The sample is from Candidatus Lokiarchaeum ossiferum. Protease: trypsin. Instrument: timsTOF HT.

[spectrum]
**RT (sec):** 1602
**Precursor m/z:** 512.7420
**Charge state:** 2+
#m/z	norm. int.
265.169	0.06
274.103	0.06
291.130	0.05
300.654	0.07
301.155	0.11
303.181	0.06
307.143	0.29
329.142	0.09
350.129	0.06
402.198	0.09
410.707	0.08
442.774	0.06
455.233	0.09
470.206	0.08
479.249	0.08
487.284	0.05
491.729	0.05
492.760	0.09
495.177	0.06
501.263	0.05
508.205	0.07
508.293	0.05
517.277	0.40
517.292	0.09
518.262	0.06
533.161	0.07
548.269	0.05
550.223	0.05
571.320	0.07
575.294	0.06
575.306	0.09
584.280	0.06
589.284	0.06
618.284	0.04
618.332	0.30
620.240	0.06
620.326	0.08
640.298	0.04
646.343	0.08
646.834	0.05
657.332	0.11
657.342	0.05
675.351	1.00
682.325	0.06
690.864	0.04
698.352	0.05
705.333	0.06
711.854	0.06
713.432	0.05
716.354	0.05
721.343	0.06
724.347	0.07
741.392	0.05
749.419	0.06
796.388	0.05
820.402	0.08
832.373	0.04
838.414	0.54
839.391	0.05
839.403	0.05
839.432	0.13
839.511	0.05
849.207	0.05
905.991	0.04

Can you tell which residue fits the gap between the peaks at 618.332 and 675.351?
Difference 57.019, in line with glycine (G) (residue mass 57.021).

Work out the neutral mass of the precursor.
The value is 1023.469 Da, the product of (m/z − 1.00728) and 2.

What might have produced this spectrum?
#1 DAYGTPLC(cam)K - very high

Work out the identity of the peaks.
307.143	y2
517.277	y4
618.332	y5
675.351	y6
838.414	y7
455.233	y8^2
350.129	b3
508.205	b5
301.155	y5-NH3^2
657.342	y6-H2O
820.402	y7-H2O
410.707	y7-H2O^2

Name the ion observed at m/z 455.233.
Identity of m/z 455.233: y8^2 - the last 8 residues (AYGTPLCK), charge 2+.

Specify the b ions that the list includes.
b3 and b5.

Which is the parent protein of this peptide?
Small ribosomal subunit protein uS15 (rps15, A0ABY6HJY6), residues 56 to 64.